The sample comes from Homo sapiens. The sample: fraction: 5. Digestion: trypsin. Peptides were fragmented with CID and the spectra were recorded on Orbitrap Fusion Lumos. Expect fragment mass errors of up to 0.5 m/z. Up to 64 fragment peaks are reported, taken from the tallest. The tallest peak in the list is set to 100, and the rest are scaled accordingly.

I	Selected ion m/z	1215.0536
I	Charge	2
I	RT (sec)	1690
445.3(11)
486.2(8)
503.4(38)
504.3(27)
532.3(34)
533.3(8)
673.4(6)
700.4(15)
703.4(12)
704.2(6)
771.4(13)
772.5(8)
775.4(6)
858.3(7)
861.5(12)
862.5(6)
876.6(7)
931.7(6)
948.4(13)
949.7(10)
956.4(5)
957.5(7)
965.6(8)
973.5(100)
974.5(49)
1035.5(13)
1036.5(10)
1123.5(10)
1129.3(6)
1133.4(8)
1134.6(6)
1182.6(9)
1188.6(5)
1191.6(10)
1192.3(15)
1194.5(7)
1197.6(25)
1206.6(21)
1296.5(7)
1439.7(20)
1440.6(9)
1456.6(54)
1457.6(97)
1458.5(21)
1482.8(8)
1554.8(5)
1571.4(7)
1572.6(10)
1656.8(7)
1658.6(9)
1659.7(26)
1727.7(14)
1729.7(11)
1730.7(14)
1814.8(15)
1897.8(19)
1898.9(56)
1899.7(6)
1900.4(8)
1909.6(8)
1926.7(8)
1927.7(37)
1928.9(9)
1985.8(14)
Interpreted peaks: y5 (503.4); y7 (703.4); y9 (861.5); y10 (948.4); y11 (1035.5); y14 (1296.5); y15 (1456.6); y17 (1658.6); y18 (1729.7); y20 (1897.8); b2 (445.3); b3 (532.3); b5 (700.4); b6 (771.4); b7 (858.3); b8 (973.5); b9 (1133.4); b18 (1926.7); y5-NH3 (486.2); y13-H2O (1191.6); y15-NH3 (1439.7); y16-NH3 (1554.8); b8-NH3 (956.4); a18 (1898.9); b3 M+1 (533.3); y7 M+1 (704.2); b6 M+1 (772.5); y9 M+1 (862.5); b8 M+1 (974.5); y11 M+1 (1036.5); b9 M+1 (1134.6); y15-NH3 M+1 (1440.6); y18 M+1 (1730.7)
Candidate sequences: {"(tmt)-SQSPAASDC(cam)SSSSSSASLPSSGR": 0.99}
Modified residues: a TMT 6/10/11-plex tag on the N-terminus and carbamidomethylation on C9; Precursor mass error: -2.0 ppm; Cleavages seen: 12 of 22; Species: Homo sapiens; Residues the ladder does not order: S1-Q2, P4-A5, S15-A16, S17-L18, P19-R23